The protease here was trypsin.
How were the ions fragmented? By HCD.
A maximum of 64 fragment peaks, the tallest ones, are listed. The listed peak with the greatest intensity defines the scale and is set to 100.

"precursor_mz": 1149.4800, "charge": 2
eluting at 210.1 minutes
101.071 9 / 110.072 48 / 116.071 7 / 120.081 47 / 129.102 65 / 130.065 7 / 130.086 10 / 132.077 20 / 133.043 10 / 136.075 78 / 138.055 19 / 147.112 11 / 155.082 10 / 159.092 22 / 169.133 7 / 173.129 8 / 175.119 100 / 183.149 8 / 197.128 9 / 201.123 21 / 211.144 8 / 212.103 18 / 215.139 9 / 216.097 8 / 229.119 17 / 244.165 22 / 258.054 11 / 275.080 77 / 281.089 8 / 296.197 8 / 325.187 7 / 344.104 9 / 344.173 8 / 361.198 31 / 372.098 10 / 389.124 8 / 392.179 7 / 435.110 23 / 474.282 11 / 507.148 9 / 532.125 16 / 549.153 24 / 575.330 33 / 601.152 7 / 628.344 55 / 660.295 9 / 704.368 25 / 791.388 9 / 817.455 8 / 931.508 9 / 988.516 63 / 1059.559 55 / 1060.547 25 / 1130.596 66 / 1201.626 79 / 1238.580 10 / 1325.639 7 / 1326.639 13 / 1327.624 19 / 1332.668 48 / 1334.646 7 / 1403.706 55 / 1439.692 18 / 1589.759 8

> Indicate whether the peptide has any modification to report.
Modified: yes (carbamidomethylation on C2, carbamidomethylation on C4 and carbamidomethylation on C5).

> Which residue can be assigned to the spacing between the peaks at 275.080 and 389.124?
Observed difference: 114.044. Matching residue: asparagine (N). Residue mass: 114.043.

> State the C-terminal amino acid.
Arginine [R].

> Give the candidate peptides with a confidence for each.
* NC(+57.02)NC(+57.02)C(+57.02)WAMAAAGNIETLWR: 0.90

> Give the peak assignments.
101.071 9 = unknown / 110.072 48 = unknown / 116.071 7 = unknown / 120.081 47 = unknown / 129.102 65 = unknown / 130.065 7 = unknown / 130.086 10 = unknown / 132.077 20 = unknown / 133.043 10 = Imm-C(cam) / 136.075 78 = unknown / 138.055 19 = unknown / 147.112 11 = unknown / 155.082 10 = unknown / 159.092 22 = Imm-W / 169.133 7 = unknown / 173.129 8 = unknown / 175.119 100 = y1 / 183.149 8 = unknown / 197.128 9 = internal-TL-H2O / 201.123 21 = unknown / 211.144 8 = unknown / 212.103 18 = unknown / 215.139 9 = internal-TL / 216.097 8 = unknown / 229.119 17 = unknown / 244.165 22 = unknown / 258.054 11 = b2-NH3 / 275.080 77 = b2 / 281.089 8 = unknown / 296.197 8 = unknown / 325.187 7 = unknown / 344.104 9 = unknown / 344.173 8 = y2-NH3 / 361.198 31 = y2 / 372.098 10 = b3-NH3 / 389.124 8 = b3 / 392.179 7 = unknown / 435.110 23 = internal-C(+57.02)NC(+57.02) / 474.282 11 = y3 / 507.148 9 = internal-C(+57.02)C(+57.02)W / 532.125 16 = b4-NH3 / 549.153 24 = b4 / 575.330 33 = y4 / 601.152 7 = unknown / 628.344 55 = unknown / 660.295 9 = unknown / 704.368 25 = y5 / 791.388 9 = unknown / 817.455 8 = y6 / 931.508 9 = y7 / 988.516 63 = y8 / 1059.559 55 = y9 / 1060.547 25 = unknown / 1130.596 66 = y10 / 1201.626 79 = y11 / 1238.580 10 = unknown / 1325.639 7 = unknown / 1326.639 13 = unknown / 1327.624 19 = unknown / 1332.668 48 = y12 / 1334.646 7 = unknown / 1403.706 55 = y13 / 1439.692 18 = unknown / 1589.759 8 = unknown

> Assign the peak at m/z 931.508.
The signal at m/z 931.508 corresponds to y7, namely the last 7 residues (NIETLWR), charge 1+.

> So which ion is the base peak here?
The peak at m/z 175.119 belongs to y1, i.e. the last residue (R), charge 1+.